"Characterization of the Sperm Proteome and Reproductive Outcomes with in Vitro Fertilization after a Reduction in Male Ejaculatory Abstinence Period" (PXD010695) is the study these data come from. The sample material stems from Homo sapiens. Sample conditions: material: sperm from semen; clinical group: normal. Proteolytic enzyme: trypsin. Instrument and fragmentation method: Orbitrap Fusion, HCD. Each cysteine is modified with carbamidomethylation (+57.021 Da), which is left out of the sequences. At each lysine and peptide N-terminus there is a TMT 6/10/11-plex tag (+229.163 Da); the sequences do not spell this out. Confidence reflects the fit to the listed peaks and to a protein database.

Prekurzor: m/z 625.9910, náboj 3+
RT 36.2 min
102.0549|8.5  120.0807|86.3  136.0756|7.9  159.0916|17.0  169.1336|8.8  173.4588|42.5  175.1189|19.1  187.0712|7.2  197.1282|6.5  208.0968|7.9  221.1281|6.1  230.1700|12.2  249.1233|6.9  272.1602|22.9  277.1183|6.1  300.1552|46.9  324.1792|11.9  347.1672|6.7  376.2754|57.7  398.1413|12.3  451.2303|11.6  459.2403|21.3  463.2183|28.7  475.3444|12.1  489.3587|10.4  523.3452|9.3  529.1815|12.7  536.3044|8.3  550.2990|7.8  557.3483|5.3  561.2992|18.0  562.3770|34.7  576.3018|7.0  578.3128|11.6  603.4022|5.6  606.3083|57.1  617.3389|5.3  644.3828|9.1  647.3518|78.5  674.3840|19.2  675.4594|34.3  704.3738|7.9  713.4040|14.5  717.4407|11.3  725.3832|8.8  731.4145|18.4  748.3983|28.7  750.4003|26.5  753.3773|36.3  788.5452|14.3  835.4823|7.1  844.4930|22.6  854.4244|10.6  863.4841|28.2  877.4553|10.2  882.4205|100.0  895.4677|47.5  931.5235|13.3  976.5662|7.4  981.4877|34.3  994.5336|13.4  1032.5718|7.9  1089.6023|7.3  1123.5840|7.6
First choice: DNFFEVFTPVFER (prob. 0.99)
Elemental formula: C87[13C]4H127N18[15N]O24 | Precursor mass error: +5.6 ppm | Share of listed intensity explained: 51% | Residues whose order the peaks leave open: D1-N2, F11-E12
Assignments: 175.1189: y(1), 451.2303: y(3), 550.2990: y(4), 647.3518: y(5), 324.1792: y(5)(2+), 748.3983: y(6), 895.4677: y(7), 994.5336: y(8), 1123.5840: y(9), 459.2403: b(2), 606.3083: b(3), 753.3773: b(4), 882.4205: b(5), 981.4877: b(6), 877.4553: y(7)-H2O, 578.3128: a(3), 725.3832: a(4), 854.4244: a(5), 169.1336: internal-PV-CO, 197.1282: internal-PV, 221.1281: internal-FT-CO, 249.1233: internal-FT, 277.1183: internal-FE, 102.0549: imm E, 120.0807: imm F, 230.1700: intact tag
Further peaks fit a co-eluting peptide: DLVSSLTSGLLTIGDR/3 at m/z 626.02, with 347.1672: y(3), 557.3483: b(3), 561.2992: y(5), 644.3828: b(4), 674.3840: y(6), 731.4145: b(5), 844.4930: b(6), 931.5235: y(9), 1032.5718: b(8), 1089.6023: b(9)